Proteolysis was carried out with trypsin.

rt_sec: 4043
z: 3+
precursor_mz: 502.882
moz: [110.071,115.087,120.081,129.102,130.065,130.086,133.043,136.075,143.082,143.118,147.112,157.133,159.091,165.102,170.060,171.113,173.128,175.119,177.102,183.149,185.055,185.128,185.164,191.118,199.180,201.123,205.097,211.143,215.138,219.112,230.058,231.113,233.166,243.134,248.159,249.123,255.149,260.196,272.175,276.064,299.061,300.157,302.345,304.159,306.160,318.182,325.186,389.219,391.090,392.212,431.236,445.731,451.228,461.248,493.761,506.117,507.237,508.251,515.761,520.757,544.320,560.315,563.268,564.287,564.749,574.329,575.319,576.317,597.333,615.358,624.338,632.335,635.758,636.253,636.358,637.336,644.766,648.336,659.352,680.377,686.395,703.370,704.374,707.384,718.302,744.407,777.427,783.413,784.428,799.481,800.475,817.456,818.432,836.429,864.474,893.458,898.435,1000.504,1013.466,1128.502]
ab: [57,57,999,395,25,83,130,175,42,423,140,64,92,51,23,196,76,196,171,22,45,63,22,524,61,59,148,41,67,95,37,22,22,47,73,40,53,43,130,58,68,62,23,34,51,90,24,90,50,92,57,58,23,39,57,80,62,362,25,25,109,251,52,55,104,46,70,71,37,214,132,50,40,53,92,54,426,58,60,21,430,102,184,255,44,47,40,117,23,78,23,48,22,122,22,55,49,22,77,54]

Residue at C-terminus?
Arginine, i.e. R.

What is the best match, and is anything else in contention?
AFC[+57.0215]DDDFKGFER
Confidence: 0.99

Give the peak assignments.
120.081 → imm. F
133.043 → imm. C(cam)
175.119 → y1
191.118 → a2
219.112 → b2
304.159 → y2
391.090 → internal-C[+57.0215]DD
392.212 → y6++
451.228 → y3
506.117 → internal-C[+57.0215]DDD
507.237 → y8++
508.251 → y4
564.749 → y9++
635.758 → y10-H2O++
636.253 → y10-NH3++
644.766 → y10++
718.302 → y11++
783.413 → y6
898.435 → y7
1013.466 → y8
1128.502 → y9

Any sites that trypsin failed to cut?
Missed cleavage count: 1; located after K8.

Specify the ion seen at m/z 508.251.
The peak at m/z 508.251 is assigned to y4, which represents the last 4 residues (GFER), charge 1+.

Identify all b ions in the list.
b2.

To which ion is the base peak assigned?
The peak at m/z 120.081 is assigned to imm. F, which represents the immonium ion of phenylalanine.